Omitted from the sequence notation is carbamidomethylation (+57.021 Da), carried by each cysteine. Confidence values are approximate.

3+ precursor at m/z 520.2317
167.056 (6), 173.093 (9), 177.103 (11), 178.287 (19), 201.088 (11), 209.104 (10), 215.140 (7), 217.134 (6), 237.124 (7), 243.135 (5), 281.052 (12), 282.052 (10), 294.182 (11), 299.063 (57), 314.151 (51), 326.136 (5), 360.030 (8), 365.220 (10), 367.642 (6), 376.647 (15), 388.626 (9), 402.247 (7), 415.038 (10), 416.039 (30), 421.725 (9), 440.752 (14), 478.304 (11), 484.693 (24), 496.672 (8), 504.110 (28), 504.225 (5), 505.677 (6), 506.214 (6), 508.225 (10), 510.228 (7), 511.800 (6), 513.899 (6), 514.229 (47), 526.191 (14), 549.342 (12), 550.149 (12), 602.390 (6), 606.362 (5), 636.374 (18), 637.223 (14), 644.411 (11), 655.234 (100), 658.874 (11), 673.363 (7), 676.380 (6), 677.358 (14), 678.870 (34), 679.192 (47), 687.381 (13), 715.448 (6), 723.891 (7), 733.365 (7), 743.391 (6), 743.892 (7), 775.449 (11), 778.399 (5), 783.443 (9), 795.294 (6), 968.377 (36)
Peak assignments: [(294.182, "y2"), (365.220, "y3"), (478.304, "y4"), (549.342, "y5"), (636.374, "y6"), (783.443, "y7"), (440.752, "y8^2"), (209.104, "b2"), (526.191, "b5"), (679.192, "b6"), (388.626, "b7^2"), (505.677, "b9^2"), (496.672, "b9-H2O^2"), (514.229, "prec-H2O^3")]
Top candidate: HASDDEPFSALAFK with an aluminium ion in place of three protons (+23.958 Da); the site is not settled (prob. 90%)
From protein: Elongation factor G (fusA, P0A6N0) | Protein's organism: Escherichia coli | Precursor neutral mass: 1557.673 Da

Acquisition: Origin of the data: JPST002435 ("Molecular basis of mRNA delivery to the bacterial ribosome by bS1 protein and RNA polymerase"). The sample derives from Escherichia coli. Sample conditions: fraction: peptide SEC fraction 11. Protein cleavage by trypsin. Recorded with HCD fragmentation (instrument: Orbitrap Fusion Lumos).